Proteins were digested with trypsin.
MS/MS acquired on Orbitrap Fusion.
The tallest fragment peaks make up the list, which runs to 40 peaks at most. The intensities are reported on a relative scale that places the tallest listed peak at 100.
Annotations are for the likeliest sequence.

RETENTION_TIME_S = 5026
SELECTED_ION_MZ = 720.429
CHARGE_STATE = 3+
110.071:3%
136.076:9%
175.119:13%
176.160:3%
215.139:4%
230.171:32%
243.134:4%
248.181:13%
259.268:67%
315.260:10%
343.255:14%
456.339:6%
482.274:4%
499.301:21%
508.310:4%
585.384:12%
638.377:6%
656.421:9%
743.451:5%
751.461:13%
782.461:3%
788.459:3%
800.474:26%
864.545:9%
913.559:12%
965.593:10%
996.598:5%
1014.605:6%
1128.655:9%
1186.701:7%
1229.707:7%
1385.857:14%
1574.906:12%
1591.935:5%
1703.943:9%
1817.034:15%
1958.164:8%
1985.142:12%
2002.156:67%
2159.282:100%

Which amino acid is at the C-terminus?
Arginine (R)

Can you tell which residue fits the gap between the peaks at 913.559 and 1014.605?
The observed gap, 101.046, agrees with the residue mass of threonine (T), 101.048.

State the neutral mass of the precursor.
Neutral mass = 3 × (m/z − 1.00728) = 2158.265 Da.

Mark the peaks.
175.119 (y1 +R), 499.301 (y5), 1574.906 (y15), 1703.943 (y16 +E), 1817.034 (y17 +L), 343.255 (b1 +[+229.1629]-I), 456.339 (b2 +L), 585.384 (b3 +E), 656.421 (b4 +A), 743.451 (b5 +S), 800.474 (b6 +G), 913.559 (b7 +L), 1014.605 (b8 +T), 482.274 (y5-NH3), 638.377 (y6-NH3), 751.461 (y7-NH3), 864.545 (y8-NH3), 965.593 (y9-NH3), 1128.655 (y10-NH3), 1229.707 (y11-NH3), 782.461 (b6-H2O), 996.598 (b8-H2O), 315.260 (a1), 2159.282 (precursor), 215.139 (internal-LT), 243.134 (internal-LE), 136.076 (Y immonium), 230.171 (whole tag)

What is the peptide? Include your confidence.
[+229.1629]-ILEASGLTYTIIRPGGLR
Assignment confidence: 99%

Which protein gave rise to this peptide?
Uncharacterized sugar epimerase YhfK (yhfK, O07609), residues 139 to 156.

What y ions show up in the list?
y1, y5, y15, y16 and y17.

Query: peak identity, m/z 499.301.
It is y5 at m/z 499.301: the last 5 residues (PGGLR), charge 1+.